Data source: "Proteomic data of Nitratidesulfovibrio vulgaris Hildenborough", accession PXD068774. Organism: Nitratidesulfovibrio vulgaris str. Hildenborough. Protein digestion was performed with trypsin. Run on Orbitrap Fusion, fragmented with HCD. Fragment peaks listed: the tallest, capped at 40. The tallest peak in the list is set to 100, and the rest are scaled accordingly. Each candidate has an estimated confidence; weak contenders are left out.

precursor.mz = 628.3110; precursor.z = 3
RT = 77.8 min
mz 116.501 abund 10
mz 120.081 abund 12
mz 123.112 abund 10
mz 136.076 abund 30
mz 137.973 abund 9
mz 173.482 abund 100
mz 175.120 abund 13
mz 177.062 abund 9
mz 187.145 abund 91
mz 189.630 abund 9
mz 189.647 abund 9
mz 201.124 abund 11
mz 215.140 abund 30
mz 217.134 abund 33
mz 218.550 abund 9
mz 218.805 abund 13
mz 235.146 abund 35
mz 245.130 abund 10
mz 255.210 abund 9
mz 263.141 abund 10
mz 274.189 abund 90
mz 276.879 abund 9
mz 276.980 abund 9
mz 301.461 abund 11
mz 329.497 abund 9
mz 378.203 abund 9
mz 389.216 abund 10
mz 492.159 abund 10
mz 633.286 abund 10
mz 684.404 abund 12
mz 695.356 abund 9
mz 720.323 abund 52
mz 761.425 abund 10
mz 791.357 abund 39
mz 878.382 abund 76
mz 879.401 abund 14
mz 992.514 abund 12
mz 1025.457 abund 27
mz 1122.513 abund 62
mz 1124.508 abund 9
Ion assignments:
y1 175.120
y2 274.189
y3 389.216
y5 633.286
y6 720.323
y7 791.357
y8 878.382
y9 1025.457
y10 1122.513
b2 215.140
b3 378.203
b7 761.425
a2 187.145
internal PF-CO 217.134
internal YV-CO 235.146
internal PF 245.130
internal YV 263.141
F immonium 120.081
Y immonium 136.076
Sequence: TLYVGNLPFSASEDDVR
Probability: 99%
Chemical formula: C83H127N21O29
Monoisotopic mass: 1881.9109 Da
Matched intensity: 68%
Protein's organism: Nitratidesulfovibrio vulgaris
Order taken from the database: T1-L2, V4-L7, E13-D14